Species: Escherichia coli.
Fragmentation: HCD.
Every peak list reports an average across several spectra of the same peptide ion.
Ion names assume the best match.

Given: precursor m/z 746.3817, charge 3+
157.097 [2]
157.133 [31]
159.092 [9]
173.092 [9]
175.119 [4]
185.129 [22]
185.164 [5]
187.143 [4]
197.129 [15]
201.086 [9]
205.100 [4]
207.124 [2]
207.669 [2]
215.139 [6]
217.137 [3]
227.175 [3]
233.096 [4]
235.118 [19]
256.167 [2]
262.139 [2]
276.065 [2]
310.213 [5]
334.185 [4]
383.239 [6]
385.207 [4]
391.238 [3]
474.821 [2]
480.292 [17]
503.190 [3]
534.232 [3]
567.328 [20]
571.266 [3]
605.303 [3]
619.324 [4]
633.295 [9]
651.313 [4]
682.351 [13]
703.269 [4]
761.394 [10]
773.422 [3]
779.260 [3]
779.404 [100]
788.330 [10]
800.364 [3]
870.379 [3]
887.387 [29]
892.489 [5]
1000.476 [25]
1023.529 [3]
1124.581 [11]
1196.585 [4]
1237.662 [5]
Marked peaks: y(3) at 383.239 | y(4) at 480.292 | y(5) at 567.328 | y(6) at 682.351 | y(7) at 779.404 | y(8) at 892.489 | y(9) at 1023.529 | y(10) at 1124.581 | y(11) at 1237.662 | b(2) at 185.129 | b(3) at 256.167 | b(4) at 385.207 | b(7) at 788.330 | b(8) at 887.387 | b(9) at 1000.476 | y(7)-18 at 761.394 | b(11)-18 at 1196.585 | a(2) at 157.133 | AE-28 internal at 173.092 | IT-28 internal at 187.143 | IT-18 internal at 197.129 | AE internal at 201.086 | TM-28 internal at 205.100 | PH-28 internal at 207.124 | IT internal at 215.139 | II internal at 227.175 | TM internal at 233.096 | PH internal at 235.118 | C(cam)D internal at 276.065 | PHV internal at 334.185 | QC(cam)DV internal at 503.190 | PN(deam)SPH internal at 534.232 | PN(deam)SPHV internal at 633.295
Call: AIAEQC(cam)DVIITMLPN(deam)SPHVK [high, 99%]
Elemental formula: C97H161N25O31S2 | Explained intensity: 86% | Backbone bonds with an ion: 14 of 19 | Protein: 2-hydroxy-3-oxopropionate reductase (garR, P0ABQ2) | Protein positions: 52-71